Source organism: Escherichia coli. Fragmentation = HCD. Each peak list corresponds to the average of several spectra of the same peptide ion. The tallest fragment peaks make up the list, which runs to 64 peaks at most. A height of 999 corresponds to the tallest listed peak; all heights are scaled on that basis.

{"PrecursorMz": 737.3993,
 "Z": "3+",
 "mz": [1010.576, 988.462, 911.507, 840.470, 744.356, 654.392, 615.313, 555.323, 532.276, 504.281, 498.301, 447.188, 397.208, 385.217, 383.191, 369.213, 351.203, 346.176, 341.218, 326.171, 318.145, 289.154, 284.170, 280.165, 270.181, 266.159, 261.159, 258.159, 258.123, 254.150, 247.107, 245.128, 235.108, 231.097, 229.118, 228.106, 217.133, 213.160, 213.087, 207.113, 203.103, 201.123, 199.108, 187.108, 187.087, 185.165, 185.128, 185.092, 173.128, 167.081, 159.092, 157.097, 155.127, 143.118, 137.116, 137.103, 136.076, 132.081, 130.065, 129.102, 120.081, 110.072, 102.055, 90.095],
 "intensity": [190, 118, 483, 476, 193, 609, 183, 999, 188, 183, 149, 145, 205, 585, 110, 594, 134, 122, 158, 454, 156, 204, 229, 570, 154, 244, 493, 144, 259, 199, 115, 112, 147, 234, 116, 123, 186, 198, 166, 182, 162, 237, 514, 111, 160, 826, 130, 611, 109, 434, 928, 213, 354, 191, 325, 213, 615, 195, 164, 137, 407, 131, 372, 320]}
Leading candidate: VIPSIAYTEPEVAWVGLTEK[+8.0142] (99%)
PTMs: a heavy SILAC label on K20 | Calculated monoisotopic mass: 2209.1762 Da | Share of listed intensity explained: 50% | Backbone bonds with an ion: 10 of 19 | Organism: Escherichia coli | Residues whose order the peaks leave open: V1-I2, P3-E11
Peak annotations: 155.127 y1; 284.170 y2; 385.217 y3; 498.301 y4; 555.323 y5; 654.392 y6; 840.470 y7; 911.507 y8; 1010.576 y9; 213.160 b2; 137.116 y1-H2O; 266.159 y2-H2O; 185.165 a2; 270.181 int(VGL); 326.171 int(PEV); 369.213 int(PSIA); 397.208 int(PEVA); 532.276 int(PSIAY); 102.055 imm(E); 136.076 imm(Y); 159.092 imm(W)